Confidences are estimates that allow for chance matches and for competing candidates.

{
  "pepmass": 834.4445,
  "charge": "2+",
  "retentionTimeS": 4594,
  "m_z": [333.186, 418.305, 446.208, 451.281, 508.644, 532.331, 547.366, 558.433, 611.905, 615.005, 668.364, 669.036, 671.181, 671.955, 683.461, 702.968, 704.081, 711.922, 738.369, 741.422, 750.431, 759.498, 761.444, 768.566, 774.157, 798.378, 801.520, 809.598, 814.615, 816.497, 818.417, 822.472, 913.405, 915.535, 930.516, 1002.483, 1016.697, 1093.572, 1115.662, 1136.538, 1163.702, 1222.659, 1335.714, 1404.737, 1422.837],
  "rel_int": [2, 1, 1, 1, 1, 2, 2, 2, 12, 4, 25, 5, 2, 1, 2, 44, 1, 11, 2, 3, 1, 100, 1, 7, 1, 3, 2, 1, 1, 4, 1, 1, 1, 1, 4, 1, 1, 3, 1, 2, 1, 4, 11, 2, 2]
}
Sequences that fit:
- [+304.2071]-LNPATEYEISLN (confidence 90%)
Modifications: a TMTpro tag on the N-terminus | Formula: C68[13C]7H119N15[15N]2O25 | Calculated mass: 1666.8739 Da | Mass error: +0.4 ppm | Explained intensity: 12% | Backbone bonds with an ion: 6 of 11 | Source protein: Tenascin-R (TNR, Q92752) | Residues: 923-934 | Organism: Homo sapiens | Precursor neutral mass: 1666.874 Da
Matched peaks:
333.19: y3
418.31: b1
532.33: b2
738.37: y6
930.52: b6
1093.57: b7
1136.54: y10
1222.66: b8
1335.71: b9
1404.74: b10-H2O

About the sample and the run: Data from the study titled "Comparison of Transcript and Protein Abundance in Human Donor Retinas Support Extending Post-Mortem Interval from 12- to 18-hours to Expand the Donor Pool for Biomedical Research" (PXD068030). Sample species: Homo sapiens. Digest: trypsin. Instrument and fragmentation method: Orbitrap Eclipse, CID.